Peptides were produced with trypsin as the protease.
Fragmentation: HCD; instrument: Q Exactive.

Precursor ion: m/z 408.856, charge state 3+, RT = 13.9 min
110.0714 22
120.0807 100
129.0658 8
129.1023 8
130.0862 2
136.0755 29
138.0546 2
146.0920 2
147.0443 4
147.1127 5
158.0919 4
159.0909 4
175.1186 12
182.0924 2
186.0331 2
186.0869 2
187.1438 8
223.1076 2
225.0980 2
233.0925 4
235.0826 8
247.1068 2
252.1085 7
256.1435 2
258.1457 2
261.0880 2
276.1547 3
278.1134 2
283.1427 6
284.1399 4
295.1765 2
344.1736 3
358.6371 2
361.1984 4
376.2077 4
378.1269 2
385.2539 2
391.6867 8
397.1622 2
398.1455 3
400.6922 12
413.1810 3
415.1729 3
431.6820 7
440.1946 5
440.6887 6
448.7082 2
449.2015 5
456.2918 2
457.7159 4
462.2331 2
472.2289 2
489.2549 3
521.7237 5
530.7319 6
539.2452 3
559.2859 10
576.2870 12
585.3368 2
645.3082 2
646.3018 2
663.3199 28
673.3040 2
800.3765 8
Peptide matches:
  FYNHSSQWR [very strong, 99%]
PTMs: none; Chemical formula: C56H73N17O15; Calculated monoisotopic mass: 1223.5472 Da; Termini: one end was not made by the enzyme
Assignments: immonium H (110.0714) | immonium F (120.0807) | immonium Y (136.0755) | y1-NH3+ (158.0919) | immonium W (159.0909) | y1+ (175.1186) | int. HS (225.0980) | int. NH (252.1085) | int. YN (278.1134) | a2+ (283.1427) | y2-NH3+ (344.1736) | y2+ (361.1984) | y6-H2O++ (391.6867) | y6++ (400.6922) | int. YNH (415.1729) | y7-H2O++ (448.7082) | y7-NH3++ (449.2015) | y7++ (457.7159) | y3-NH3+ (472.2289) | y3+ (489.2549) | y8-NH3++ (530.7319) | y8++ (539.2452) | y4+ (576.2870) | y5-H2O+ (645.3082) | y5+ (663.3199) | y6+ (800.3765)